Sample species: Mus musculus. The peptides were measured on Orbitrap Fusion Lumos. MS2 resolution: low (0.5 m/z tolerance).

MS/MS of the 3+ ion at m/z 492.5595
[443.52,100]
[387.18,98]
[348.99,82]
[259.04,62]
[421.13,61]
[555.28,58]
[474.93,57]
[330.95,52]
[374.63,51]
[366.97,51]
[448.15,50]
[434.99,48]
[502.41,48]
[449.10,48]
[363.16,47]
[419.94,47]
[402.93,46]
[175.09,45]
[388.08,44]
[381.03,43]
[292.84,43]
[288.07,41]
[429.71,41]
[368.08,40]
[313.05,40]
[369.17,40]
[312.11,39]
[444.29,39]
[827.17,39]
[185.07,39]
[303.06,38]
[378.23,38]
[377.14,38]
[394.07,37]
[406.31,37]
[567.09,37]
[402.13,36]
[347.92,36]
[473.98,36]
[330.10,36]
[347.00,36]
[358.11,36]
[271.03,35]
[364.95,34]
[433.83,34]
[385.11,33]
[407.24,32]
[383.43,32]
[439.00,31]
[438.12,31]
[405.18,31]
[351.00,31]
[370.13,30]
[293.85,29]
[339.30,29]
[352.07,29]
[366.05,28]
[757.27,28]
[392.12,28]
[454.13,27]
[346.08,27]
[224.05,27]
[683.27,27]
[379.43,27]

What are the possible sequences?
1. AQHDDQQS(+79.97)VVLR (0.99)

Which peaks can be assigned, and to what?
{"y1": 175.09, "y2": 288.07, "b6-H2O 2+": 339.30, "y3": 387.18, "b5": 567.09, "y6-H3PO4": 683.27}

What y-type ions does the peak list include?
y1, y2 and y3.

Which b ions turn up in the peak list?
b5.

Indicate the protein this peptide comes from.
Arf-GAP with Rho-GAP domain, ANK repeat and PH domain-containing protein 3 (Arap3, Q8R5G7), residues 1319 to 1330.